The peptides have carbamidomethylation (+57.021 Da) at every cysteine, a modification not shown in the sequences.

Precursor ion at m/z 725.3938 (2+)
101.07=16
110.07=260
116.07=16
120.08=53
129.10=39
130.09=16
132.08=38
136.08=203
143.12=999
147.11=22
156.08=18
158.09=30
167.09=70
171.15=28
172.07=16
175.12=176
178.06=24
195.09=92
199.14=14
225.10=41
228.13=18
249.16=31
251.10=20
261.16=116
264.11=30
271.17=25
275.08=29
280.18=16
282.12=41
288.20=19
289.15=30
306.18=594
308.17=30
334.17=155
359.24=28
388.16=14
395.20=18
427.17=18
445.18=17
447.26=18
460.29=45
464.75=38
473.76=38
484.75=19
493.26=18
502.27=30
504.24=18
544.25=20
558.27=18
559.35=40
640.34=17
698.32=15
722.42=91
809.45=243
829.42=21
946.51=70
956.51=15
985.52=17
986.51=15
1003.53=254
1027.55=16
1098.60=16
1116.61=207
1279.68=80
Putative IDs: {"AVCNVIASLIYAR": "strong"}
PTMs: only the fixed ones; Chemical formula: C64H108N18O18S; Calculated monoisotopic mass: 1448.7810 Da; Mass error: -5.5 ppm; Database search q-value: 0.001; Protein's organism: Rattus norvegicus; Precursor neutral mass: 1448.773 Da
What each peak is: 143.12 a2; 136.08 imm. Y; 175.12 y1; 722.42 y6; 1279.68 y11; 158.09 y1-NH3; 544.25 b5; 427.17 b4-H2O; 640.34 y11^2+; 445.18 b4

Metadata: Taxonomy: Rattus norvegicus. The study defines the protein composition of scent marks deposited by female rats and compares it with voided urine and clitoral gland extracts to identify the tissue origin of scent proteins. Samples come from Brown Norway and Wistar Han laboratory females and from wild-caught females, and were analysed by label-free quantitative proteomics. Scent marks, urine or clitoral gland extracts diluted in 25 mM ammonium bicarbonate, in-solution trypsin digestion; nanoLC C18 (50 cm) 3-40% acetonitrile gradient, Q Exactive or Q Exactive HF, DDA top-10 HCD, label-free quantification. Conditions of this sample: method: nanoLC-MS/MS, data-dependent acquisition, label-free. The protease here was trypsin.